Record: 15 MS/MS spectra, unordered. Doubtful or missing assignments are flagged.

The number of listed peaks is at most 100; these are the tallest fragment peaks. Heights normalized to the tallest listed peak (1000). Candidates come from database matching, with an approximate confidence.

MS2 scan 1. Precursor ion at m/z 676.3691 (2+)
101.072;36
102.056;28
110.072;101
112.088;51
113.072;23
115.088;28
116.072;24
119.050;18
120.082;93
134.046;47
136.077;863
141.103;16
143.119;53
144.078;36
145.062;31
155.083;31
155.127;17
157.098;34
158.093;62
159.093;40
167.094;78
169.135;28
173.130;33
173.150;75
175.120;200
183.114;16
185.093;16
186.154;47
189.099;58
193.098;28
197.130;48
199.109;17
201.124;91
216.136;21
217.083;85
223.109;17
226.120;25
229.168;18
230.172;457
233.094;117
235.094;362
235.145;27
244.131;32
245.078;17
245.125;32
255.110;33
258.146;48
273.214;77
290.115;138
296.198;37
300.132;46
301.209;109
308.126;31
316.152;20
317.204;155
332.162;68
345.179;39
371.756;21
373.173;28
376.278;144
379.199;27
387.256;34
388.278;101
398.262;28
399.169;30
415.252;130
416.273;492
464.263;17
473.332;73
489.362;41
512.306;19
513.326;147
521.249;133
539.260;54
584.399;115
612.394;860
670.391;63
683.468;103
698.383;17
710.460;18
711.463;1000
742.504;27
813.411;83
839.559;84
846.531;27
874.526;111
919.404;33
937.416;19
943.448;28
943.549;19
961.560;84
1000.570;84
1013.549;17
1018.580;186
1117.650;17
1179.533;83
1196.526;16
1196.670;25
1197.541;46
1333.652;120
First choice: [TMT6plex]-SVPVVYSGVTD [confident, 99%]
Interpreted peaks: 134.046 y1, 235.094 y2, 317.204 b1, 416.273 b2, 513.326 b3, 612.394 b4, 711.463 b5, 874.526 b6, 961.560 b7, 1018.580 b8, 1117.650 b9, 217.083 y2-H2O, 316.152 y3-H2O, 373.173 y4-H2O, 398.262 b2-H2O, 943.549 b7-H2O, 1000.570 b8-H2O, 388.278 a2, 584.399 a4, 683.468 a5, 846.531 a6, 145.062 int. SG, 157.098 int. GV, 169.135 int. VP-CO, 173.130 int. VT-CO, 183.114 int. VT-H2O, 197.130 int. VP, 201.124 int. VT, 226.120 int. SGV-H2O, 244.131 int. SGV, 258.146 int. GVT, 290.115 int. YSG-H2O, 296.198 int. VPV, 308.126 int. YSG, 345.179 int. SGVT, 136.077 immonium Y, 230.172 intact tag

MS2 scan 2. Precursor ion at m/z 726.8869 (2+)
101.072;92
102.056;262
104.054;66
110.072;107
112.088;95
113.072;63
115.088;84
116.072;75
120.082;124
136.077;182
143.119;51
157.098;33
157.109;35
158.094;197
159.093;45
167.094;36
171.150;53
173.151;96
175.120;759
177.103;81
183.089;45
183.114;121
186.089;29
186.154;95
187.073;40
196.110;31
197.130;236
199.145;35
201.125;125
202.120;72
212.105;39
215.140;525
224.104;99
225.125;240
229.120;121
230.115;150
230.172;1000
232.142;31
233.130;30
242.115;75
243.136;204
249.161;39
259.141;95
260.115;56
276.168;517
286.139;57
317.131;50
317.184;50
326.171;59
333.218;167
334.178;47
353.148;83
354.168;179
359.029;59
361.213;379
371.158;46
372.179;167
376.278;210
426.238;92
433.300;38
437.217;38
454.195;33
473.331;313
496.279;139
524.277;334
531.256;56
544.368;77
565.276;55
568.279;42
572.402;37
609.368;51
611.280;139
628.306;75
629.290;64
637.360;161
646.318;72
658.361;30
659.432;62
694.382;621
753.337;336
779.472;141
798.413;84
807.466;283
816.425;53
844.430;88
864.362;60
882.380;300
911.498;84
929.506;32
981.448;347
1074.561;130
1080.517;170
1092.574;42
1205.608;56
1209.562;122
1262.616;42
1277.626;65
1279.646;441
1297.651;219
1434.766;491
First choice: [TMT6plex]-MYIGIP[Oxidation]QETR [likely, 65%]
Interpreted peaks: 175.120 y1, 276.168 y2, 646.318 y5, 816.425 y7, 929.506 y8, 1092.574 y9, 361.213 b1, 524.277 b2, 637.360 b3, 694.382 b4, 807.466 b5, 157.109 y1-H2O, 158.094 y1-NH3, 259.141 y2-NH3, 628.306 y5-H2O, 629.290 y5-NH3, 798.413 y7-H2O, 911.498 y8-H2O, 1074.561 y9-H2O, 333.218 a1, 496.279 a2, 609.368 a3, 779.472 a5, 334.178 int. YIG, 353.148 int. P[Oxidation]QE-H2O, 371.158 int. P[Oxidation]QE, 101.072 immonium Q, 102.056 immonium E, 104.054 immonium M, 112.088 immonium R-NH3, 136.077 immonium Y, 230.172 intact tag

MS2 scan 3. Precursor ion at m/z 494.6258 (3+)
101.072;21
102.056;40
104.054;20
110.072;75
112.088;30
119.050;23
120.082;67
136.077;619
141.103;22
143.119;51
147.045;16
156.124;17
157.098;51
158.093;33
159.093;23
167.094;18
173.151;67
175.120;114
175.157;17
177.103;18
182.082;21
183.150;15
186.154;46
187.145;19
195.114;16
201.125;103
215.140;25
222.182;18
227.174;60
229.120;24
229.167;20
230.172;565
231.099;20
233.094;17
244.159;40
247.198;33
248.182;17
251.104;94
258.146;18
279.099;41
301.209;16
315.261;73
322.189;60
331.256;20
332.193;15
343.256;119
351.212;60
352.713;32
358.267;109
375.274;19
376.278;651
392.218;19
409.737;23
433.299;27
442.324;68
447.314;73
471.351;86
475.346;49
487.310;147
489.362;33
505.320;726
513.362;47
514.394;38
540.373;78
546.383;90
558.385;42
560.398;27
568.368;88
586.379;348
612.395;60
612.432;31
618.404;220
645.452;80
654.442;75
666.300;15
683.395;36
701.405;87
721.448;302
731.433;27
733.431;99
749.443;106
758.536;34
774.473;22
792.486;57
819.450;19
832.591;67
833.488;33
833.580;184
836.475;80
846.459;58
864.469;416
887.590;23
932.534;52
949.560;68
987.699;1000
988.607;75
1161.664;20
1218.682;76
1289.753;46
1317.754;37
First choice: K[TMT6plex]LDYDIEK[TMT6plex] [likely, 75%] or [TMT6plex]-KLDYDIEK[TMT6plex] [unlikely, 20%]
Interpreted peaks (best match): 376.278 y1, 505.320 y2, 618.404 y3, 733.431 y4, 471.351 b2, 586.379 b3, 749.443 b4, 864.469 b5, 358.267 y1-H2O, 487.310 y2-H2O, 244.159 y2-H2O 2+, 227.174 b2-H2O 2+, 568.368 b3-H2O, 731.433 b4-H2O, 846.459 b5-H2O, 558.385 a3, 721.448 a4, 836.475 a5, 201.125 int. LD-CO, 229.120 int. LD, 251.104 int. DY-CO, 279.099 int. DY, 102.056 immonium E, 136.077 immonium Y, 230.172 intact tag

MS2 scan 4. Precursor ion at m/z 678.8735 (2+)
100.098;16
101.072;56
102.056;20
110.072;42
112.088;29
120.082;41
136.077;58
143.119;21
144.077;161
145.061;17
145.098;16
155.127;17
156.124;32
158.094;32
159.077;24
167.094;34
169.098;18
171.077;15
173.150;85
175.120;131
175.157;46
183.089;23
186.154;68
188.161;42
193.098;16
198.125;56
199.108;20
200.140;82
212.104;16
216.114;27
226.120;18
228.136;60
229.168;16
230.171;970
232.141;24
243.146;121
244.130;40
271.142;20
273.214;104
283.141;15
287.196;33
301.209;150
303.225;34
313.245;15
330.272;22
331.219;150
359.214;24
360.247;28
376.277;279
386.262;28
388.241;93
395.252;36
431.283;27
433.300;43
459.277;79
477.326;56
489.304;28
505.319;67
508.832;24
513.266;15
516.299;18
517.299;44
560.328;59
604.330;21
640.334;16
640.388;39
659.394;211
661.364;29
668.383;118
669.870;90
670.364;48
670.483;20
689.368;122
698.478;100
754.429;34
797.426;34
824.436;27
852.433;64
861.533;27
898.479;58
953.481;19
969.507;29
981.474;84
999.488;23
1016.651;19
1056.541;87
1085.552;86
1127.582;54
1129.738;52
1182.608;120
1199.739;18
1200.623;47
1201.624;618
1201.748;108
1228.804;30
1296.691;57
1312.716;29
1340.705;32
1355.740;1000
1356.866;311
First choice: [TMT6plex]-ASATEYEK[TMT6plex] [confident, 99%]
Interpreted peaks: 376.277 y1, 505.319 y2, 668.383 y3, 797.426 y4, 898.479 y5, 969.507 y6, 1056.541 y7, 301.209 b1, 388.241 b2, 459.277 b3, 560.328 b4, 689.368 b5, 852.433 b6, 981.474 b7, 273.214 a1, 360.247 a2, 431.283 a3, 824.436 a6, 953.481 a7, 669.870 precursor-H2O 2+, 670.364 precursor-NH3 2+, 102.056 immonium E, 136.077 immonium Y, 230.171 intact tag

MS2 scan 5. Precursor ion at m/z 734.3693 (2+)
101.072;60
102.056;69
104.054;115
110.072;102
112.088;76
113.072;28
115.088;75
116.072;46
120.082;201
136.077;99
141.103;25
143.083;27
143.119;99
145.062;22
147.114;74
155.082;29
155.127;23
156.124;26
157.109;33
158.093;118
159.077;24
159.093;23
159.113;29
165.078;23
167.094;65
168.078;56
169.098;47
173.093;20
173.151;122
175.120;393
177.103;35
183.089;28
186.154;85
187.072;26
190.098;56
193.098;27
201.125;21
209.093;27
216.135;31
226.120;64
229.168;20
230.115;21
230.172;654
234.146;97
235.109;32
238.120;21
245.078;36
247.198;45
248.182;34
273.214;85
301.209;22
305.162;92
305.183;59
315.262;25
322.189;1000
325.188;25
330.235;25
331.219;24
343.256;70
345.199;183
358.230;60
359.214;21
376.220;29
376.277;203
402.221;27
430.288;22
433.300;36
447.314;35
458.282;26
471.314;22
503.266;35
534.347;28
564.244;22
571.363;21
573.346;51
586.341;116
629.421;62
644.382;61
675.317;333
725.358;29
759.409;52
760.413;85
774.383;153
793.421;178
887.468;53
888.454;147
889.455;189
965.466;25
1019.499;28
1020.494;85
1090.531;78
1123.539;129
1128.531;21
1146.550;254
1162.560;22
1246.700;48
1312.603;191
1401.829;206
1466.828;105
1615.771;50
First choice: [TMT6plex]-DGTGDVLSGDFR [confident, 99%]
Interpreted peaks: 175.120 y1, 322.189 y2, 793.421 y7, 965.466 y9, 1123.539 y11, 345.199 b1, 402.221 b2, 503.266 b3, 675.317 b5, 774.383 b6, 887.468 b7, 1146.550 b10, 157.109 y1-H2O, 158.093 y1-NH3, 305.162 y2-NH3, 564.244 y5-NH3, 1128.531 b10-H2O, 725.358 precursor-H2O 2+, 112.088 immonium R-NH3, 120.082 immonium F, 230.172 intact tag

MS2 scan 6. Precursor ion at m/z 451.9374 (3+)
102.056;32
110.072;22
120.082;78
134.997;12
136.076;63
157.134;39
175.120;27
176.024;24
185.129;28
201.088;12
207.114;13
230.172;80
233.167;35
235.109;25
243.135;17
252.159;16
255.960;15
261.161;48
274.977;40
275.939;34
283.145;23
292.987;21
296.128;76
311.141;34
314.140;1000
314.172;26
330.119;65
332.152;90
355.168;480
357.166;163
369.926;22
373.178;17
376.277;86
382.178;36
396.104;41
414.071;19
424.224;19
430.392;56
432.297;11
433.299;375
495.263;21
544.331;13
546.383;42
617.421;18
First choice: IFYALEAIGK[TMT6plex] [confident, 99%]
Interpreted peaks: 376.277 y1, 433.299 y2, 546.383 y3, 617.421 y4, 261.161 b2, 424.224 b3, 495.263 b4, 233.167 a2, 314.172 int. ALE, 382.178 int. FYA, 102.056 immonium E, 120.082 immonium F, 136.076 immonium Y, 230.172 intact tag

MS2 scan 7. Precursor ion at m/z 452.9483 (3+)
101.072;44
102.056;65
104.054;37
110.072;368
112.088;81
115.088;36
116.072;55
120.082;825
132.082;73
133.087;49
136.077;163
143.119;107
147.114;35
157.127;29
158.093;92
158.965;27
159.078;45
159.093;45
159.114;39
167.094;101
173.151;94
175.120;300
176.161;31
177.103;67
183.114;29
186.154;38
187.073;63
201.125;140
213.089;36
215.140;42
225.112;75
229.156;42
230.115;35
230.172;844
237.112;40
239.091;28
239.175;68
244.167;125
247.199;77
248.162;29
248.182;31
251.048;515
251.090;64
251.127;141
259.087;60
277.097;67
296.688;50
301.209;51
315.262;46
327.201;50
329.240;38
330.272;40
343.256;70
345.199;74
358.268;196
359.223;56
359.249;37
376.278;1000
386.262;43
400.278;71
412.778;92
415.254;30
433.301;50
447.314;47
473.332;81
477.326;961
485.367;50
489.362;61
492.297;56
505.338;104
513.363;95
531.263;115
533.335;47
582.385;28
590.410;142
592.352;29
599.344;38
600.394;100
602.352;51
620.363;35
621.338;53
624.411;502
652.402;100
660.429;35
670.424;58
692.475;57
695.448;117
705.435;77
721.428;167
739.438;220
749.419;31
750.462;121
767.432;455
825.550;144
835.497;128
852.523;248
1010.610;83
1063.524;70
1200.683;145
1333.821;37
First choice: K[TMT6plex]FFDITK[TMT6plex] [possible, 40%] or [TMT6plex]-KFFDITK[TMT6plex] [unlikely, 35%]
Interpreted peaks (best match): 376.278 y1, 477.326 y2, 590.410 y3, 705.435 y4, 505.338 b2, 652.402 b3, 767.432 b4, 358.268 y1-H2O, 359.249 y1-NH3, 244.167 b2-H2O 2+, 749.419 b4-H2O, 330.272 a1, 624.411 a3, 739.438 a4, 120.082 immonium F, 230.172 intact tag

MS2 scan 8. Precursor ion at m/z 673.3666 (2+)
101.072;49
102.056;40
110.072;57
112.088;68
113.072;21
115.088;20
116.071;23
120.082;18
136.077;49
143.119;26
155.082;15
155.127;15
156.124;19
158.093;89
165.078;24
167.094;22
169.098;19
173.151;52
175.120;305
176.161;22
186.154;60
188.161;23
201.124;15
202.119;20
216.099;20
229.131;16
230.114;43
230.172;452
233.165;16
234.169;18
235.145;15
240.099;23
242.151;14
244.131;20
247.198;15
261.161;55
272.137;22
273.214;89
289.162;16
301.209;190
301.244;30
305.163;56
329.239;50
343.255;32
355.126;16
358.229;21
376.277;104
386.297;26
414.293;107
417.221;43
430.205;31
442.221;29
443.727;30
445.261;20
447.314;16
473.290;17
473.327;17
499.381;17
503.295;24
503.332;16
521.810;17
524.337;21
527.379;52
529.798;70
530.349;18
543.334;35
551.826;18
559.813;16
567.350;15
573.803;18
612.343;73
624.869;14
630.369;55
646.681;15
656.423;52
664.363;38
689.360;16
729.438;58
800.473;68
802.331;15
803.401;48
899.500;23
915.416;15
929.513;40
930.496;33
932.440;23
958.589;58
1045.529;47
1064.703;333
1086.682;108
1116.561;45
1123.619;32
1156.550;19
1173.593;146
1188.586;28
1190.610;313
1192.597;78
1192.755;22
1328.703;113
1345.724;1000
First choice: [TMT6plex]-AIESVAQ[Deamidated]QNR [confident, 99%]
Interpreted peaks: 175.120 y1, 289.162 y2, 417.221 y3, 803.401 y7, 932.440 y8, 1045.529 y9, 301.209 b1, 414.293 b2, 543.334 b3, 630.369 b4, 729.438 b5, 800.473 b6, 929.513 b7, 158.093 y1-NH3, 272.137 y2-NH3, 915.416 y8-NH3, 273.214 a1, 386.297 a2, 664.363 precursor-H2O 2+, 1345.724 precursor, 101.072 immonium Q, 102.056 immonium E, 112.088 immonium R-NH3, 230.172 intact tag

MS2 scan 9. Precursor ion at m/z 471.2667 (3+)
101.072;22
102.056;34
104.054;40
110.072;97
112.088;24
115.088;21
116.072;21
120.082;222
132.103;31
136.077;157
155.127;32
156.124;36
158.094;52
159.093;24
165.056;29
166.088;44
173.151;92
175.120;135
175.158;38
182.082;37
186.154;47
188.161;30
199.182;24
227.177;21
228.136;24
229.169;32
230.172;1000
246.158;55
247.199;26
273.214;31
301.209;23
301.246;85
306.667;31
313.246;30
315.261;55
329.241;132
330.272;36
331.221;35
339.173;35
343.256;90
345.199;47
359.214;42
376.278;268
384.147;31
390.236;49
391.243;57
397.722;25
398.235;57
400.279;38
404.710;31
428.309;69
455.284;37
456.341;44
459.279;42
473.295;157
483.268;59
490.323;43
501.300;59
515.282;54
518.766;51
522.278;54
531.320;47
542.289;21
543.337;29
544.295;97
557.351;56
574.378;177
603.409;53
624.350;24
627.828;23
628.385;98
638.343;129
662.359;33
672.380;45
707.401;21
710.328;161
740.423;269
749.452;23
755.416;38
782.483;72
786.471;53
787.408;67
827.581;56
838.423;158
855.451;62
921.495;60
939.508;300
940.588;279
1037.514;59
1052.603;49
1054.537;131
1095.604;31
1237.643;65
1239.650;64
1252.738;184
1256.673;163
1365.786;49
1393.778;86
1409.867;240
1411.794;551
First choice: [TMT6plex]-VVEDVLNK[TMT6plex] with a calcium ion in place of two protons (+37.947 Da) (unlocalised) [possible, 40%]
Interpreted peaks: 376.278 y1, 490.323 y2, 603.409 y3, 855.451 y5, 542.289 y7 2+, 329.241 b1, 428.309 b2, 557.351 b3, 710.328 b4, 473.295 y2-NH3, 838.423 y5-NH3, 301.246 a1, 1411.794 precursor, 102.056 immonium E, 230.172 intact tag

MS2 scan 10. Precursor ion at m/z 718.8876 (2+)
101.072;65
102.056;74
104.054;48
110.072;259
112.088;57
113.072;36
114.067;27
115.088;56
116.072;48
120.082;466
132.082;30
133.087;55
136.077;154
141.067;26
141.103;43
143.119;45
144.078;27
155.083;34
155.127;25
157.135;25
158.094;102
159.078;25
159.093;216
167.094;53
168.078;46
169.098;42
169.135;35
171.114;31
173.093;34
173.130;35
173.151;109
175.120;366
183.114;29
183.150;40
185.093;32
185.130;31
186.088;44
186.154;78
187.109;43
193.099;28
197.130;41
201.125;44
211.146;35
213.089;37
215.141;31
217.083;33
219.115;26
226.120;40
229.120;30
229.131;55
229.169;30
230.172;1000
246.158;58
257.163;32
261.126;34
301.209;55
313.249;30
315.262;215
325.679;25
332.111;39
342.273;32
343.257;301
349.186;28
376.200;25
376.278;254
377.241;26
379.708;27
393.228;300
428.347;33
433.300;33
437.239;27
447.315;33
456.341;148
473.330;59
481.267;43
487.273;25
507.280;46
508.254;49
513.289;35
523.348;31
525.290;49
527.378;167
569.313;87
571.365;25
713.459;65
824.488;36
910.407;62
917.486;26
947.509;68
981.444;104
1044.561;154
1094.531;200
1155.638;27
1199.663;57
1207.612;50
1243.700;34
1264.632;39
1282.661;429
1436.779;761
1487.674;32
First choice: [TMT6plex]-IIAWSEDFAR [confident, 99%]
Interpreted peaks: 175.120 y1, 246.158 y2, 393.228 y3, 508.254 y4, 910.407 y7, 981.444 y8, 1094.531 y9, 343.257 b1, 456.341 b2, 527.378 b3, 713.459 b4, 1044.561 b7, 158.094 y1-NH3, 229.131 y2-NH3, 376.200 y3-NH3, 315.262 a1, 428.347 a2, 1436.779 precursor, 332.111 int. SED, 102.056 immonium E, 112.088 immonium R-NH3, 120.082 immonium F, 159.093 immonium W, 230.172 intact tag

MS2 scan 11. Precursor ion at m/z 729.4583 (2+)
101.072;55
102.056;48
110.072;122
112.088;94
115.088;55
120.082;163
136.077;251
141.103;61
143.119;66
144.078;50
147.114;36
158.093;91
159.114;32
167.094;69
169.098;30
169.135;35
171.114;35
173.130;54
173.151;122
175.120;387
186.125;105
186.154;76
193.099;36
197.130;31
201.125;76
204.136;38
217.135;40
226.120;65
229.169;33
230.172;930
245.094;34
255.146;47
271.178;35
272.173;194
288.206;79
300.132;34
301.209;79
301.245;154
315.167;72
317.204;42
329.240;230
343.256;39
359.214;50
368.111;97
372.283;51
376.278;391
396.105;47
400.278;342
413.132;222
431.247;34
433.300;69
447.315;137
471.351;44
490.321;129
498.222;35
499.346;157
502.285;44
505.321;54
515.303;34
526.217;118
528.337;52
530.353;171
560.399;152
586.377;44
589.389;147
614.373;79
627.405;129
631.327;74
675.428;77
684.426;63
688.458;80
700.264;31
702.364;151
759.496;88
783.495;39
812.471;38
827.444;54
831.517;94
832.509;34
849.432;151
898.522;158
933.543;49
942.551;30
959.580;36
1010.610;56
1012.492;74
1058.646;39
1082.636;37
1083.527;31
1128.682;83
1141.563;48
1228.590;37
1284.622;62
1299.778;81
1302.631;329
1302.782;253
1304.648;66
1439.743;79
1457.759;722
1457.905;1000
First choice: [TMT6plex]-VAVQGVN[Deamidated]IAK[TMT6plex] [confident, 99%]
Interpreted peaks: 376.278 y1, 447.315 y2, 560.399 y3, 675.428 y4, 831.517 y6, 959.580 y7, 1058.646 y8, 329.240 b1, 400.278 b2, 499.346 b3, 627.405 b4, 684.426 b5, 783.495 b6, 898.522 b7, 1082.636 b9, 942.551 y7-NH3, 301.245 a1, 372.283 a2, 471.351 a3, 101.072 immonium Q, 230.172 intact tag

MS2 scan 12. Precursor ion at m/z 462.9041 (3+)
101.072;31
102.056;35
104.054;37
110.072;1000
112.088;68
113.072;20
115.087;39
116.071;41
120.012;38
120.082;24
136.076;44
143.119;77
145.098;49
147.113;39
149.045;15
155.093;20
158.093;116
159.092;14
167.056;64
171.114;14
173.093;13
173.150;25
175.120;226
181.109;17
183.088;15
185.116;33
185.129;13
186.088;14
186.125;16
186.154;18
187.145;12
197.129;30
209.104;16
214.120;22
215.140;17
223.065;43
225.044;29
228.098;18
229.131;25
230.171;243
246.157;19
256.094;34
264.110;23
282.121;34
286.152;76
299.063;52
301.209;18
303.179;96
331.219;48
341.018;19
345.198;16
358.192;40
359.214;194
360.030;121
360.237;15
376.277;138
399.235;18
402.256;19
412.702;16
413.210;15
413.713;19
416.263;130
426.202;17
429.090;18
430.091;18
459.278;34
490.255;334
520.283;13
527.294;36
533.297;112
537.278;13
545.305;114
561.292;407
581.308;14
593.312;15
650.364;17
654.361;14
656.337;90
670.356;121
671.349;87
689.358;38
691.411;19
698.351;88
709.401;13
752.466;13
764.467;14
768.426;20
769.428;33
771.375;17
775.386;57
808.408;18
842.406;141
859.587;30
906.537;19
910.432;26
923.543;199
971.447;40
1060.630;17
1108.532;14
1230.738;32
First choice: not identified

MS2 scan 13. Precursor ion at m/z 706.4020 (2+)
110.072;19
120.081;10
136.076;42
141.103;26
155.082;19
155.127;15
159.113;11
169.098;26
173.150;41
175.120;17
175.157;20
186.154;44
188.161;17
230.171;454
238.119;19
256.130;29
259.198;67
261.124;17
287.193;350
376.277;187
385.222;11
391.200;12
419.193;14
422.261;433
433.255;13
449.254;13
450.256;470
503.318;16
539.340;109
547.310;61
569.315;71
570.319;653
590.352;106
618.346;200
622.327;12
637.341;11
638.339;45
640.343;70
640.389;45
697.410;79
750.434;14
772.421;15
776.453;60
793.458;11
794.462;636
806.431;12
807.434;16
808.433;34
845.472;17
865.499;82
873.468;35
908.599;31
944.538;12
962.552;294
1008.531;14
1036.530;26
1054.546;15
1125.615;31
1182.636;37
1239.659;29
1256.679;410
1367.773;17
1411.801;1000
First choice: [TMT6plex]-GYPAPGTYK[TMT6plex] [confident, 99%]
Interpreted peaks: 376.277 y1, 539.340 y2, 640.389 y3, 697.410 y4, 794.462 y5, 865.499 y6, 433.255 y6 2+, 962.552 y7, 1125.615 y8, 287.193 b1, 450.256 b2, 547.310 b3, 618.346 b4, 772.421 b6, 873.468 b7, 1036.530 b8, 776.453 y5-H2O, 944.538 y7-H2O, 259.198 a1, 422.261 a2, 590.352 a4, 845.472 a7, 1008.531 a8, 1411.801 precursor, 141.103 int. PA-CO, 155.082 int. PG, 169.098 int. PA, 238.119 int. PGT-H2O, 256.130 int. PGT, 261.124 int. YP, 419.193 int. PGTY, 136.076 immonium Y, 230.171 intact tag

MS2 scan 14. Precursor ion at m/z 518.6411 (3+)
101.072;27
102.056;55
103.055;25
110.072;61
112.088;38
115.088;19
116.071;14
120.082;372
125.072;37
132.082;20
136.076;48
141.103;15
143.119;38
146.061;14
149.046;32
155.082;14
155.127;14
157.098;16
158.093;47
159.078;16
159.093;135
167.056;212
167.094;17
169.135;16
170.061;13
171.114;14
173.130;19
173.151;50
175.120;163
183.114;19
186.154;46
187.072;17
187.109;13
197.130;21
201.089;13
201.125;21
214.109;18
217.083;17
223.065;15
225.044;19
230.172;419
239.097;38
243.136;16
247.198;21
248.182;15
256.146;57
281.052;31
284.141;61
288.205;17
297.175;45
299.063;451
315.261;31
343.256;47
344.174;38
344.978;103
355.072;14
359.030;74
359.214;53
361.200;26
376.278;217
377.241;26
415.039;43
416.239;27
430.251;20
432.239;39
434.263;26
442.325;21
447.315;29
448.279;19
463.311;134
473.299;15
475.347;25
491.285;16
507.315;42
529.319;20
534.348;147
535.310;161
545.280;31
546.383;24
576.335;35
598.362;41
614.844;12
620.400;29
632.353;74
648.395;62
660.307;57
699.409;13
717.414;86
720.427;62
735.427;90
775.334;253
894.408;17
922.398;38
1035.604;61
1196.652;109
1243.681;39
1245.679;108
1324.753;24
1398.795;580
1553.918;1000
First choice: [TMT6plex]-FGTISPWASK[TMT6plex] selected as M+2 [probable, 90%]
Interpreted peaks: 376.278 y1, 463.311 y2, 534.348 y3, 720.427 y4, 377.241 b1, 434.263 b2, 535.310 b3, 648.395 b4, 735.427 b5, 717.414 b5-H2O, 507.315 a3, 620.400 a4, 120.082 immonium F, 159.093 immonium W, 230.172 intact tag

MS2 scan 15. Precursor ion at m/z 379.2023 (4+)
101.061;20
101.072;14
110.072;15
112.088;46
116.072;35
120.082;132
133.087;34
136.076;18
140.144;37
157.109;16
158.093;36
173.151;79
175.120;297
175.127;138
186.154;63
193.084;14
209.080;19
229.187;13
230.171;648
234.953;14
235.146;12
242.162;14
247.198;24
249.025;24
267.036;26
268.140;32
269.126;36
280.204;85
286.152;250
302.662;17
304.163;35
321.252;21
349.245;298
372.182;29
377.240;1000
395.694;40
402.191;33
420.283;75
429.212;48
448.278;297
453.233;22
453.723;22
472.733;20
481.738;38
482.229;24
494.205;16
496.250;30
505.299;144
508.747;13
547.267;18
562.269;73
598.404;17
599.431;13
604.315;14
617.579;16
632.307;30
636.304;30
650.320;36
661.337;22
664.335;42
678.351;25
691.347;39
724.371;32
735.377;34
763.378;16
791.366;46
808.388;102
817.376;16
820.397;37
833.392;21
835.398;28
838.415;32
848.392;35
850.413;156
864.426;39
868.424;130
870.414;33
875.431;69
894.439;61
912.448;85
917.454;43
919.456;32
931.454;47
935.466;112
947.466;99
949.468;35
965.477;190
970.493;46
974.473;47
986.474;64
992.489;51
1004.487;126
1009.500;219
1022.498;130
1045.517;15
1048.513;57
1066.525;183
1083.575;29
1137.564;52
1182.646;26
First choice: unassigned

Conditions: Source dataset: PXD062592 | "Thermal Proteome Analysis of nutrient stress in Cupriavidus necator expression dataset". Biological source: Cupriavidus necator H16. Proteins were proteolysed with trypsin. Measurements were performed with Q Exactive as the instrument. Note that fragments of known charge are reported as if singly charged.